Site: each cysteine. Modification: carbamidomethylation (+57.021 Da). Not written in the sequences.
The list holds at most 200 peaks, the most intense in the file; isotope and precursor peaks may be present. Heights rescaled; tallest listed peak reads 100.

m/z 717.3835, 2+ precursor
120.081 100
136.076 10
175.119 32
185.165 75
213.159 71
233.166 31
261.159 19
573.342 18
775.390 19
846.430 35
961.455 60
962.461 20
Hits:
  VLFLDASDDALVR (very high, 99%)
Mods: none
Elemental formula: C64H104N16O21
Theoretical neutral mass: 1432.7562 Da
Precursor mass error: -2.6 ppm
Intensity explained: 98%
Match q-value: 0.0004
Observed mass: 1432.752 Da
Peak identities: imm(F) (120.081), y1 (175.119), a2 (185.165), b2 (213.159), internal LF-CO (233.166), internal LF (261.159), y5 (573.342), y7 (775.390), y8 (846.430), y9 (961.455), y9+i (962.461)

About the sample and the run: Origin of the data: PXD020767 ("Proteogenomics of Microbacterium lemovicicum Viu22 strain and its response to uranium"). Species: Microbacterium sp. LEw-1055. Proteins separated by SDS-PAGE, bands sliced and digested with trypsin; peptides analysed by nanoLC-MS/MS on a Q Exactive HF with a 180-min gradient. The sample: strain: Viu22. Proteins were proteolysed with trypsin. Data were collected on Q Exactive HF.